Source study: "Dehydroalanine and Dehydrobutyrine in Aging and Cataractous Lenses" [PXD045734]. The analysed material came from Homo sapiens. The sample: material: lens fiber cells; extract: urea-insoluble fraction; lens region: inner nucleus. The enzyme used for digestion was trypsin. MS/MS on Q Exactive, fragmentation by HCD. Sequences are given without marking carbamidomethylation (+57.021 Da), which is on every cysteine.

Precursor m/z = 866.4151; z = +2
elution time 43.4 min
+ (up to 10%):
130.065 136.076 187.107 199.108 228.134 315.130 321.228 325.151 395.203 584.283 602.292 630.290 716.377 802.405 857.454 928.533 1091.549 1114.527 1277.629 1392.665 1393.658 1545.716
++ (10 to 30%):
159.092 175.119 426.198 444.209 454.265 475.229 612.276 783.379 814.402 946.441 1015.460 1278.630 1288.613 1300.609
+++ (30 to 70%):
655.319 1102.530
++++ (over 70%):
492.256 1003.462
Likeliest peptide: VSS(+27.99)GAWVAYQYPGYR [leaning]
Precursor neutral mass: 1730.816 Da
Ions assigned: 136.076 (Imm-Y) | 159.092 (Imm-W) | 175.119 (y1) | 187.107 (b2) | 395.203 (y3) | 475.229 (y4-NH3) | 492.256 (y4) | 655.319 (y5) | 783.379 (y6) | 946.441 (y7) | 1545.716 (y13)